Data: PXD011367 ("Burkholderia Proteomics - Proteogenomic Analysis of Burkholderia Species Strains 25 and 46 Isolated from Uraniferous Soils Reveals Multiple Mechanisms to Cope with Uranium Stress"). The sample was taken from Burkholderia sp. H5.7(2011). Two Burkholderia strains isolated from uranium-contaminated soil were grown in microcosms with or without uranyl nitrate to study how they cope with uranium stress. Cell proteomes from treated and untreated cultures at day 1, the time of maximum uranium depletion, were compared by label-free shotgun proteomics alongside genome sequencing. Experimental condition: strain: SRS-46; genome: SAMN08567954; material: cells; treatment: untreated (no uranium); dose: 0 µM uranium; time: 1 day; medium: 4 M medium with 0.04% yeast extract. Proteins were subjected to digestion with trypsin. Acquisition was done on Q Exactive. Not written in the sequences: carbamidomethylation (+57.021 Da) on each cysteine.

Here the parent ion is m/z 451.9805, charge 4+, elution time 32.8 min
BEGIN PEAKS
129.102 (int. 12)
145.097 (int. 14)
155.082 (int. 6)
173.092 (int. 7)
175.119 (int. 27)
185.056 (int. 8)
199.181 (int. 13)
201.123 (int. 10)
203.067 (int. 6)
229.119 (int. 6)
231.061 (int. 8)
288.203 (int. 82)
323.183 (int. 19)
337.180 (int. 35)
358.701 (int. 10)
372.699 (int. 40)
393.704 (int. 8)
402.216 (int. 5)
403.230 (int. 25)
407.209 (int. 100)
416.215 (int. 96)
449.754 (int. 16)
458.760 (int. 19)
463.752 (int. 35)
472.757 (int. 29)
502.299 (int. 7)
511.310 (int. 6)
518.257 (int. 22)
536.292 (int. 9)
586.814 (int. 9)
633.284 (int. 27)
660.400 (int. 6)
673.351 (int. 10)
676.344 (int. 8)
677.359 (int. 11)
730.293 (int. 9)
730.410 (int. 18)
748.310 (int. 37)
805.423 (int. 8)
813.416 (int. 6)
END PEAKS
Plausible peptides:
1. HRLEHASLLDDDDLR, probability 0.99
Formula: C75H121N25O27
Bonds covered: 11 of 14
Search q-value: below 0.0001
Measured neutral mass: 1803.893 Da
Order taken from the database: H1-E4
What each peak is: b7-H2O²⁺ = 407.209 | b7²⁺ = 416.215 | y2 = 288.203 | b6²⁺ = 372.699 | y6 = 748.310 | b8-H2O²⁺ = 463.752 | b5²⁺ = 337.180 | b8²⁺ = 472.757 | y5 = 633.284 | y1 = 175.119 | y3 = 403.230 | y4 = 518.257 | SL internal = 201.123 | b5 = 673.351 | b10²⁺ = 586.814 | y6-H2O = 730.293 | b4 = 536.292 | DD internal = 231.061 | LD internal = 229.119 | DD-CO internal = 203.067 | b7-H2O = 813.416